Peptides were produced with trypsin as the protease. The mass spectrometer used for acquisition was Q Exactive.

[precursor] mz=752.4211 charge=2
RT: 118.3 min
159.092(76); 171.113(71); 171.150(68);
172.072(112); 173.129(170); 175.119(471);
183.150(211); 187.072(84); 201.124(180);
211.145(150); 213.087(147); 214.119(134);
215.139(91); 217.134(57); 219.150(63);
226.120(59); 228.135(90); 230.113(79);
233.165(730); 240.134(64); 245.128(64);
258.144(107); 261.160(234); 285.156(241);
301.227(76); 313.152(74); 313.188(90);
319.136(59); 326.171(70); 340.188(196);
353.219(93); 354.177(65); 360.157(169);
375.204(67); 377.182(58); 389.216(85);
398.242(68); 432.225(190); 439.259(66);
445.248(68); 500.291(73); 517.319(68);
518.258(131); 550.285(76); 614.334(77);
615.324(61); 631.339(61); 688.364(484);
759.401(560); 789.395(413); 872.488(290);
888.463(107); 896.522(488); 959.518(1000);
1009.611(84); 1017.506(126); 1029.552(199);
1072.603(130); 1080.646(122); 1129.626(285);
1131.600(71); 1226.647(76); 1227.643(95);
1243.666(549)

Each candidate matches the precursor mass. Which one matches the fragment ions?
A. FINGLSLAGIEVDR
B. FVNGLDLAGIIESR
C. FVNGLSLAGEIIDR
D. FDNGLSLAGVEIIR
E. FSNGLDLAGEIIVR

A = FINGLSLAGIEVDR. Matched b and y ion counts: 14 for A, 2 for B, 1 for C, 1 for D and 1 for E.

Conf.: very high
Labelled peaks: internal GL 171.113, internal NG 172.072, internal LS-CO 173.129, y1 175.119, internal LS 201.124, internal IN 228.135, a2 233.165, internal GLS-H2O 240.134, internal GLS 258.144, b2 261.160, internal ING 285.156, b3 375.204, y3 389.216, internal INGL 398.242, b4 432.225, y4 518.258, b6-H2O 614.334, y5 631.339, y6 688.364, y7 759.401, y8 872.488, y9 959.518, y10 1072.603, y11 1129.626, y12-NH3 1226.647, y12-NH3 13C 1227.643, y12 1243.666